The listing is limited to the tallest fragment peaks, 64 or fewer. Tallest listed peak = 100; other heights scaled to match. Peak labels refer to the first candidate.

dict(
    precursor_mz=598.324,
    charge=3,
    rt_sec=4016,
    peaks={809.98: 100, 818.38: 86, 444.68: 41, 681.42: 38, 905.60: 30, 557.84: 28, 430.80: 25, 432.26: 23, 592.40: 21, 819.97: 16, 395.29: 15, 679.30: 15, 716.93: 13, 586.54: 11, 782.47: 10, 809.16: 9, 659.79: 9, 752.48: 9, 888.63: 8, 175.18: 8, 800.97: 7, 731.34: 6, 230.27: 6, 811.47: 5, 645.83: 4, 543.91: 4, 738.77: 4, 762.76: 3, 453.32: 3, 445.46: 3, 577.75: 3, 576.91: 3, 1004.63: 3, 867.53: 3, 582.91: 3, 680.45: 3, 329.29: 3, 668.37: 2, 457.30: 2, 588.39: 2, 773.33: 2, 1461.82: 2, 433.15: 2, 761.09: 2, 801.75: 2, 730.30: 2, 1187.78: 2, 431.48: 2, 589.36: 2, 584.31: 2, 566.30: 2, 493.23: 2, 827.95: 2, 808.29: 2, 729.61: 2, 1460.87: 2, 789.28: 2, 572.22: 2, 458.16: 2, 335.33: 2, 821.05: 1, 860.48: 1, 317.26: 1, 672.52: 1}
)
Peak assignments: y1 = 175.18, b1 = 317.26, b3^2+ = 395.29, b2 = 432.26, b2 iso1 = 433.15, y8^2+ = 453.32, y4-18 = 457.30, b6^2+ = 557.84, b7^2+ = 586.54, parent-18^3+ = 592.40, b8^2+ = 659.79, y6 = 679.30, y6 iso1 = 680.45, y10^2+ = 681.42, b9^2+ = 716.93, b10^2+ = 752.48, b11-18^2+ = 800.97, b11^2+ = 809.98, b4 = 888.63, y8 = 905.60, y9 = 1004.63
Top candidate: [+229.1629]-SDK[+229.1629]VPEGFNADR 0.99
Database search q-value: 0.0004
Source protein: Major facilitator superfamily (MFS) profile domain-containing protein (PAPYR_9444, A0ABQ8UDY6)
Protein positions: 333-344
Taxon: Paratrimastix pyriformis
Precursor neutral mass: 1791.950 Da

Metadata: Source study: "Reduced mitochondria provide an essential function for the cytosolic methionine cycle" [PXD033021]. Sampled organism(s): Paratrimastix pyriformis. Sample details: material: cells; tmt channels: differential centrifugation subcellular fractions (LOPIT). The digesting enzyme was trypsin. Mass spectrometer: Orbitrap Fusion. Fragmentation method: CID. Fragments were measured at unit resolution, so match them within 0.5 m/z.